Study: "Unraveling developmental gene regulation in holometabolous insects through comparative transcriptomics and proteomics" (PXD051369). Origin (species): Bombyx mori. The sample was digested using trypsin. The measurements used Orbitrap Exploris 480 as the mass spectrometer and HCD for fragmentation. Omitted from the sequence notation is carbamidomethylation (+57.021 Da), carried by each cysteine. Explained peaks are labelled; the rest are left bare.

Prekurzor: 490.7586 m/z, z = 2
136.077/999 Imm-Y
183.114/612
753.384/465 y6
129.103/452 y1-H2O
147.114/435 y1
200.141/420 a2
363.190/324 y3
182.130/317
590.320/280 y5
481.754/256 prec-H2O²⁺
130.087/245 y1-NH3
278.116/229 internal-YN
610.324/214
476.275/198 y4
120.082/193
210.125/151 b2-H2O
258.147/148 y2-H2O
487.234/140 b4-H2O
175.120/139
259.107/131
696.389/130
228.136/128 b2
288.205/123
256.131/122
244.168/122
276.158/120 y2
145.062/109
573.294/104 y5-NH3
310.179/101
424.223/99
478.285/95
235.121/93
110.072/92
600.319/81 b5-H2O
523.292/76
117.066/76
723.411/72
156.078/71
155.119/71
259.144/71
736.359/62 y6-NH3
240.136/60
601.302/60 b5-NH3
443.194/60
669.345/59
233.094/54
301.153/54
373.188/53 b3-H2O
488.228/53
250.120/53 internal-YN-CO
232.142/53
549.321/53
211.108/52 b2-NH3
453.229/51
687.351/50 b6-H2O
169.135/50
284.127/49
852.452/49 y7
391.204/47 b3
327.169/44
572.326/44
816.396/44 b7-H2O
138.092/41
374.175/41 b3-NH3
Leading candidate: QVYNLSEK
Certainty: 0.99
Modified residues: none; Chemical formula: C43H69N11O15; Calculated monoisotopic mass: 979.4975 Da; Share of listed intensity explained: 60%; Bonds covered: 7 of 7; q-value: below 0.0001; From protein: Rab proteins geranylgeranyltransferase component A (101740100, A0A8R1WKF3); Organism: Bombyx mori; Stretches of unproven order: none
Apparently also in the isolation window: SGNLSVNYK (2+, m/z 491.26): b2 145.062, b3 259.107, y2 310.179, y3 424.223, y4 523.292, y5 610.324, y6 723.411